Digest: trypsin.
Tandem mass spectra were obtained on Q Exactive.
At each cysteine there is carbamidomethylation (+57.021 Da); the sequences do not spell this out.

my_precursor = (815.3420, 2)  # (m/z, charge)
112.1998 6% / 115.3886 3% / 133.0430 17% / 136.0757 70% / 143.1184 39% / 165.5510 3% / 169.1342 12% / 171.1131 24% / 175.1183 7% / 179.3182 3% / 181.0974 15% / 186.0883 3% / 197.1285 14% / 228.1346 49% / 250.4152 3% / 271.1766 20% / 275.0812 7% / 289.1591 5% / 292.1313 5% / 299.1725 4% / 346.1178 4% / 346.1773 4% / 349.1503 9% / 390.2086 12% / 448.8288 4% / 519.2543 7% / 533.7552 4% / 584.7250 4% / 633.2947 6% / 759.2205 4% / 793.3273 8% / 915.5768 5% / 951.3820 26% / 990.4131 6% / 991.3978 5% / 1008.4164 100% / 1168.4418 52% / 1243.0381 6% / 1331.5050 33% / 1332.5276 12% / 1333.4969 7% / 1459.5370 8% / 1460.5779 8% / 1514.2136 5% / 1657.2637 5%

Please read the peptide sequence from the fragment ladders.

Precursor at m/z 815.3420 and 2+, hence neutral mass 1628.669 Da.

y series, C-terminal residue first, counted from water plus a proton (19.018):
y1 175.1183: +156.1005 = R
y2 289.1591: +114.0408 = N
y3 390.2086: +101.0495 = T
y4 519.2543: +129.0457 = E
y5 633.2947: +114.0404 = N
y6 793.3273: +160.0326 = C(+57.02)
y8 951.3820: +158.0547 = perhaps A + S, or G + T (order unknown)
y9 1008.4164: +57.0344 = G
y10 1168.4418: +160.0254 = C(+57.02)
y11 1331.5050: +163.0632 = Y
From: last y ion; to: whole peptide (MH+); difference: 298.17 = a gap of unknown composition

The b series goes from the N-terminus, and its starting value is a proton (1.007):
b2 171.1131: +170.1058 = perhaps A + V, or G + L/I (order unknown)
b3 228.1346: +57.0215 = G
b4 299.1725: +71.0379 = A

From these steps alone: {170.1058}GAYCG{158.0547}CNETNR.

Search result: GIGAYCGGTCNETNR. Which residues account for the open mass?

Gap 170.1058 -> GI (170.106)
Gap 158.0547 -> GT (158.069)
Its calculated mass is 1628.667 Da, and the precursor gives 1628.669.

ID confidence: near certain
Fragment matches:
133.0430,imm(C(cam))
136.0757,imm(Y)
143.1184,a2
171.1131,b2
175.1183,y1
228.1346,b3
271.1766,a4
275.0812,CN internal
289.1591,y2
292.1313,GAY internal
299.1725,b4
390.2086,y3
519.2543,y4
584.7250,y10^2+
633.2947,y5
793.3273,y6
951.3820,y8
990.4131,y9-18
991.3978,y9-17
1008.4164,y9
1168.4418,y10
1331.5050,y11